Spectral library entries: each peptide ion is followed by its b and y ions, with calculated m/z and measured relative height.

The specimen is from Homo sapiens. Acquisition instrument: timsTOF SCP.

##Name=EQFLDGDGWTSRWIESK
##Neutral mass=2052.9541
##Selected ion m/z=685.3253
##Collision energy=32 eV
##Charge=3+
m/z	height	annotation
1249.63	34	y(10)+
1192.61	34	y(9)+
1006.53	28	y(8)+
962.96	78	y(16)++
954.43	44	b(16)++
905.48	49	y(7)+
898.93	59	y(15)++
825.40	100	y(14)++
768.86	91	y(13)++
711.34	87	y(12)++
682.83	69	y(11)++
625.32	75	y(10)++
518.26	31	b(4)+
503.77	64	y(8)++
476.27	50	y(4)+
405.18	59	b(3)+
258.11	40	b(2)+
234.14	70	y(2)+
//

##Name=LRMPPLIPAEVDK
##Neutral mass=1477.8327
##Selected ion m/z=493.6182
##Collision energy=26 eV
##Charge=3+
m/z	height	annotation
821.51	76	b(7)+
708.42	35	b(6)+
658.34	70	y(6)+
561.29	47	y(5)+
329.67	100	y(6)++
//

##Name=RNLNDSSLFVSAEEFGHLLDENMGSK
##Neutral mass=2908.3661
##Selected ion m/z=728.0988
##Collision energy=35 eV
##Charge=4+
m/z	height	annotation
1047.52	50	b(9)+
1006.49	14	y(9)+
1005.47	62	y(18)++
931.93	52	y(17)++
900.45	42	b(8)+
893.40	35	y(8)+
883.92	38	b(16)++
882.40	100	y(16)++
838.88	92	y(15)++
803.36	34	y(14)++
787.37	95	b(7)+
780.32	17	y(7)+
738.84	74	y(13)++
700.34	40	b(6)+
674.32	72	y(12)++
665.29	19	y(6)+
617.31	96	b(11)++
613.31	62	b(5)+
600.79	39	y(11)++
536.25	67	y(5)+
524.26	43	b(9)++
498.28	34	b(4)+
450.73	43	b(8)++
422.21	68	y(4)+
394.19	50	b(7)++
384.24	37	b(3)+
333.15	98	y(6)++
291.17	46	y(3)+
234.14	63	y(2)+
//

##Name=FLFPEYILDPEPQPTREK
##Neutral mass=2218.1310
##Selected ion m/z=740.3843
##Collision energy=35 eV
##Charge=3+
m/z	height	annotation
1196.59	39	y(10)+
1138.58	30	b(9)+
1081.56	33	y(9)+
980.00	26	y(16)++
910.47	31	b(7)+
906.46	57	y(15)++
857.94	80	y(14)++
855.47	34	y(7)+
793.41	22	y(13)++
758.42	37	y(6)+
711.88	56	y(12)++
655.34	33	y(11)++
630.36	100	y(5)+
598.80	40	y(10)++
541.29	50	y(9)++
432.26	32	y(3)+
428.24	62	y(7)++
408.23	30	b(3)+
261.16	44	b(2)+
//

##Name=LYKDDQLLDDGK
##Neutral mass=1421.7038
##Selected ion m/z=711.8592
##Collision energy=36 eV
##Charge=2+
m/z	height	annotation
1219.58	44	b(10)+
1146.56	67	y(10)+
1104.56	16	b(9)+
1018.47	72	y(9)+
989.53	70	b(8)+
903.44	29	y(8)+
876.45	49	b(7)+
788.41	59	y(7)+
763.36	50	b(6)+
660.36	37	y(6)+
635.30	96	b(5)+
547.27	49	y(5)+
520.28	87	b(4)+
434.19	100	y(4)+
405.25	49	b(3)+
319.16	52	y(3)+
277.15	32	b(2)+
//